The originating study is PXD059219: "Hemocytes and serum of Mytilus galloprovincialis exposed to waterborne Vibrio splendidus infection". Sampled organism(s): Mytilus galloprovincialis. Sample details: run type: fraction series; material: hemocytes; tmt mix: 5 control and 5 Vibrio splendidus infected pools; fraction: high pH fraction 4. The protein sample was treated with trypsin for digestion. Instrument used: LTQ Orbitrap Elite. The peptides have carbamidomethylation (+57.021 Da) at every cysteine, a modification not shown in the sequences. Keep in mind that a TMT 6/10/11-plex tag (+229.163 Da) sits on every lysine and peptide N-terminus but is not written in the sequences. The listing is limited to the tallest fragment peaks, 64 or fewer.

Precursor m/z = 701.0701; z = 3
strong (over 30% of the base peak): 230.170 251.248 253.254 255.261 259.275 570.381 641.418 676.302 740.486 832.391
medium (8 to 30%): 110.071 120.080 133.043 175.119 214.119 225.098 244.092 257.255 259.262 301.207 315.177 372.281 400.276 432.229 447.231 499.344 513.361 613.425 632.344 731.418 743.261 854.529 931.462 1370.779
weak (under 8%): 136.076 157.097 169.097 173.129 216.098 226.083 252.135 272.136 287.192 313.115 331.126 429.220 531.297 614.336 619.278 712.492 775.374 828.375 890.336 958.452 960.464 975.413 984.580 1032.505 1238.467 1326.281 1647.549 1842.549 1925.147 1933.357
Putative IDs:
* SDVTVPVIDEDGLKR 90%
Mods: only the fixed ones | Molecular formula: C86[13C]8H159N21[15N]2O30 | Calculated monoisotopic mass: 2100.1832 Da | Mass error: +2.5 ppm | Bond coverage: 5 of 14 | From protein: Tensin (MGAL_10B015864, A0A8B6H8R7) | Order taken from the database: S1-D2, P6-K14
Ions assigned:
175.119 y1
1370.779 y10
432.229 b2
531.297 b3
632.344 b4
731.418 b5
614.336 b4-H2O
230.170 intact tag
Another precursor seems to contribute: GLIGAVNESTVGVGGDSAGGR (3+, m/z 701.37): b2 400.276, y5 447.231, b3 513.361, b4 570.381, y7 619.278, b5 641.418, y8 676.302, b6 740.486, y9 775.374, y10 832.391, b7 854.529, y11 931.462, y12 1032.505